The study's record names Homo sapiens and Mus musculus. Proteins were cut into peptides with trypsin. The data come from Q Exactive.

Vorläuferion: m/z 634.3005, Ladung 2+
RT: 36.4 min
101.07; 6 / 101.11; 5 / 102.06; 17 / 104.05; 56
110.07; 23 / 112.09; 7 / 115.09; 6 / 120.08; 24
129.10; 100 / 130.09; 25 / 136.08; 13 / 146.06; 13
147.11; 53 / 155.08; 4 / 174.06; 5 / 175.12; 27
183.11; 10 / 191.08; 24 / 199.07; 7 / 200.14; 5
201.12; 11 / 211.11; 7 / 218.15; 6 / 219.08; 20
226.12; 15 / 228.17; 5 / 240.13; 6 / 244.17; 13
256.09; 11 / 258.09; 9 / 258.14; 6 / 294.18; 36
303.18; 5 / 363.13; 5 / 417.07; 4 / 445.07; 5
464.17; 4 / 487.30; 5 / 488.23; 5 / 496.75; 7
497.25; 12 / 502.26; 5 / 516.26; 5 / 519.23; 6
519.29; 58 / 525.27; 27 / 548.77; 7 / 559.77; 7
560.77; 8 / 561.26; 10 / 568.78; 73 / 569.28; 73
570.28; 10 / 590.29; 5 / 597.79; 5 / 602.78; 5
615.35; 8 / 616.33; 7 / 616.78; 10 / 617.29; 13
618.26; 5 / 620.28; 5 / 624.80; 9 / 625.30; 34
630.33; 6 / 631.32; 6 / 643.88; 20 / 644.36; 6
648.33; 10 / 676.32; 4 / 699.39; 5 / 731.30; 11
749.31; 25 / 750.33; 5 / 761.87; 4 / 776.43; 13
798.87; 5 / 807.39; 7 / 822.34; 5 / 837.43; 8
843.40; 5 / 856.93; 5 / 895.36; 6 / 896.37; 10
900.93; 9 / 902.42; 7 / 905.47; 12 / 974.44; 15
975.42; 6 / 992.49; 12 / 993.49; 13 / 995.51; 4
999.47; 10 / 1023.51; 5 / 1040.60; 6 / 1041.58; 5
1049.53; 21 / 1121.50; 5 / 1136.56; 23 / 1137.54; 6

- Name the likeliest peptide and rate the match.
  MSGSEKEPQFK 99%

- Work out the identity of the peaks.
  {"y1+": 147.11, "y2+": 294.18, "y4+": 519.29, "y5+": 648.33, "y6+": 776.43, "y7+": 905.47, "y8+": 992.49, "y8++": 496.75, "y9+": 1049.53, "y9++": 525.27, "y10+": 1136.56, "y10++": 568.78, "b2+": 219.08, "b4+": 363.13, "b6+": 620.28, "b7+": 749.31, "b9+": 974.44, "b10+": 1121.50, "b10++": 561.26, "y1-H2O+": 129.10, "y1-NH3+": 130.09, "y4-NH3+": 502.26, "y5-H2O+": 630.33, "y5-NH3+": 631.32, "y9-H2O++": 516.26, "y10-H2O++": 559.77, "b3-H2O+": 258.09, "b7-H2O+": 731.30, "a2+": 191.08, "precursor-H2O++": 625.30, "int. PQ": 226.12, "int. EK-H2O": 240.13, "int. EK": 258.14, "immonium Q": 101.07, "immonium K": 101.11, "immonium E": 102.06, "immonium M": 104.05, "immonium F": 120.08, "y10++ 13C": 569.28, "y8+ 13C": 993.49}

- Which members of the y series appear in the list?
  y1, y2, y4, y5, y6, y7, y8, y9 and y10.